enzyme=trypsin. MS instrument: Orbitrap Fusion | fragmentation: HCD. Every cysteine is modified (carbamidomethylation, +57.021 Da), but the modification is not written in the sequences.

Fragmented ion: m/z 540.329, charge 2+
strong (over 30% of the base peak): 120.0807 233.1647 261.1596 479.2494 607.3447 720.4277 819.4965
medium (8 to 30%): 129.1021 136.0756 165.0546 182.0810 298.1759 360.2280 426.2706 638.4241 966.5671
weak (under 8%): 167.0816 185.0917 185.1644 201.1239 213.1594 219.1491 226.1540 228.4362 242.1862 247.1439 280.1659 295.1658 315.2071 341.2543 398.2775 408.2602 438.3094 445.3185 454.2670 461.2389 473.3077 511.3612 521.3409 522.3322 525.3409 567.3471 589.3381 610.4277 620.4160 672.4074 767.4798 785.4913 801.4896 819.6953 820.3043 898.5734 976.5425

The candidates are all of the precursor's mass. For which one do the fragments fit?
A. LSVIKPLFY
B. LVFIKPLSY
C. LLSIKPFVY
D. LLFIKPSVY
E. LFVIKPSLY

It is E, LFVIKPSLY.

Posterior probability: 99%
Ions assigned: 120.0807 is imm. F, 136.0756 is imm. Y, 167.0816 is internal-PS-H2O, 182.0810 is y1, 185.0917 is internal-PS, 185.1644 is internal-VI-CO, 201.1239 is internal-SL, 213.1594 is internal-VI, 219.1491 is internal-FV-CO, 226.1540 is internal-KP, 233.1647 is a2, 242.1862 is internal-IK, 247.1439 is internal-FV, 261.1596 is b2, 280.1659 is internal-PSL-H2O, 295.1658 is y2, 298.1759 is internal-PSL, 341.2543 is internal-VIK, 360.2280 is b3, 426.2706 is internal-IKPS, 438.3094 is internal-VIKP, 445.3185 is a4, 461.2389 is y4-H2O, 473.3077 is b4, 479.2494 is y4, 589.3381 is y5-H2O, 607.3447 is y5, 720.4277 is y6, 767.4798 is b7-H2O, 785.4913 is b7, 801.4896 is y7-H2O, 819.4965 is y7, 898.5734 is b8, 966.5671 is y8